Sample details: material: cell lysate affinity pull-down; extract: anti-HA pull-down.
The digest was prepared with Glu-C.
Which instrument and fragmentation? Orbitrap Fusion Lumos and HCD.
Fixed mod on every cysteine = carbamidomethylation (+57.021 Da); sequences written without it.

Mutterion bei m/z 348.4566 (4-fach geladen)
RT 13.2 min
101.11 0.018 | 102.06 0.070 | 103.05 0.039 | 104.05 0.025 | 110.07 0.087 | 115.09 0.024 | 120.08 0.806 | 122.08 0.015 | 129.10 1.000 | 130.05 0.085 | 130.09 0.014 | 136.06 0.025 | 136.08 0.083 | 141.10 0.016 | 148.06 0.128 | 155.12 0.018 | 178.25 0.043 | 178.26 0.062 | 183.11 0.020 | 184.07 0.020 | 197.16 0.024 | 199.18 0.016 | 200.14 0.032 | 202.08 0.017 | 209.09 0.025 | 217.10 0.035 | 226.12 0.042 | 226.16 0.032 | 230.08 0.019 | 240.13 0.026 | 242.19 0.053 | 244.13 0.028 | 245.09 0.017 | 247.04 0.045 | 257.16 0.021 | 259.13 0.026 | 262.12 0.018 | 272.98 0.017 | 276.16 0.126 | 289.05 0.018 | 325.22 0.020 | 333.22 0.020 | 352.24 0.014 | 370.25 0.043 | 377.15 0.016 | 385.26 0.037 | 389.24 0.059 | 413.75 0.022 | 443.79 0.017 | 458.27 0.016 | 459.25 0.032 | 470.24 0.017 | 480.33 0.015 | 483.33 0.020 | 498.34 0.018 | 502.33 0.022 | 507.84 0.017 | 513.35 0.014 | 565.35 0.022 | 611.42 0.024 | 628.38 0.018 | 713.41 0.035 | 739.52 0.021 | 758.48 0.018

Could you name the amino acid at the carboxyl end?
E, glutamate.

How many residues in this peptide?
12 residues long.

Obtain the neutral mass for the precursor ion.
1389.797 Da, calculated as (m/z − 1.00728) × 4.

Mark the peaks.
{"y1 +E": 148.06, "y2 +K": 276.16, "y3 +I": 389.24, "y4 +I": 502.33, "y7 +GAK": 758.48, "y8^2+ +K": 443.79, "y9^2+ +K": 507.84, "y10^2+ +D": 565.35, "b2 +FN": 262.12, "b3 +D": 377.15, "y1-H2O": 130.05, "y2-NH3": 259.13, "b2-NH3": 245.09, "int KGA": 257.16, "int GAKI": 370.25, "int KKGA": 385.26, "K immonium": 101.11, "E immonium": 102.06, "F immonium": 120.08}

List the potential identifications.
FNDKKGAKIIKE [very high, 99%]

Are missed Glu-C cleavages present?
Missed sites: 0.